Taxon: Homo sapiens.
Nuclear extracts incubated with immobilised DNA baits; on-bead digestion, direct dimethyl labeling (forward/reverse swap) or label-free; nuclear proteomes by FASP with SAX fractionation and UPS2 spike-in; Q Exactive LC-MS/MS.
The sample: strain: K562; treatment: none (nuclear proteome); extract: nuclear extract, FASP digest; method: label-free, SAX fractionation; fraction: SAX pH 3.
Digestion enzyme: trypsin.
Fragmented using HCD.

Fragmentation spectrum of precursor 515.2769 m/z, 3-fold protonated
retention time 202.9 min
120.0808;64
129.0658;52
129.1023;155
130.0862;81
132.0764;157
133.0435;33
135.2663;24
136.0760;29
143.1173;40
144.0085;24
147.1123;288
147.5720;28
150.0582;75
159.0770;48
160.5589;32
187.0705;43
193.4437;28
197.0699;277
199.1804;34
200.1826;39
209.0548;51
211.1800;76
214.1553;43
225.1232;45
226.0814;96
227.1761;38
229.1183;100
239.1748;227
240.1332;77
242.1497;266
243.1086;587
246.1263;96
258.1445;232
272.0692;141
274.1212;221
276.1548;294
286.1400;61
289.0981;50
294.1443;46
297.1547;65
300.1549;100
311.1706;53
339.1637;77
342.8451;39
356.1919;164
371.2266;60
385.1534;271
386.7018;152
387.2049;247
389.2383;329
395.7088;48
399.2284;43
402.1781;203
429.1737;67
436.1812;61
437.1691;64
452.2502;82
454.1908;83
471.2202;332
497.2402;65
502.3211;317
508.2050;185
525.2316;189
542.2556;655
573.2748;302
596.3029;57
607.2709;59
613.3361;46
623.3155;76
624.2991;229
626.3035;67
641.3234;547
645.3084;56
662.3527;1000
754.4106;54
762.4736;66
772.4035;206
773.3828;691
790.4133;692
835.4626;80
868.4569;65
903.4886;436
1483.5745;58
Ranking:
1. NQLDAVLQC(cam)LLEK (99%)
Calculated monoisotopic mass: 1542.8076 Da | Taxon: Homo sapiens | Precursor neutral mass: 1542.809 Da | Stretches of unproven order: N1-Q2
Fragment matches: 129.1023: y1-18 | 130.0862: y1-17 | 133.0435: imm. C(cam) | 147.1123: y1 | 159.0770: internal DA-28 | 187.0705: internal DA | 199.1804: internal LL-28 | 214.1553: internal QL-28 | 226.0814: b2-17 | 227.1761: internal LL | 229.1183: internal LD | 242.1497: internal QL | 243.1086: b2 | 246.1263: internal C(cam)L-28 | 258.1445: y2-18 | 274.1212: internal C(cam)L | 276.1548: y2 | 286.1400: internal DAV | 289.0981: internal QC(cam) | 300.1549: internal LDA | 339.1637: b3-17 | 356.1919: b3 | 371.2266: y3-18 | 386.7018: y6-18^2 | 387.2049: internal C(cam)LL | 389.2383: y3 | 395.7088: y6^2 | 402.1781: internal LQC(cam) | 452.2502: y7^2 | 454.1908: b4-17 | 471.2202: b4 | 502.3211: y4 | 525.2316: b5-17 | 542.2556: b5 | 623.3155: b6-18 | 624.2991: b6-17 | 641.3234: b6 | 662.3527: y5 | 754.4106: b7 | 772.4035: y6-18 | 773.3828: y6-17 | 790.4133: y6 | 903.4886: y7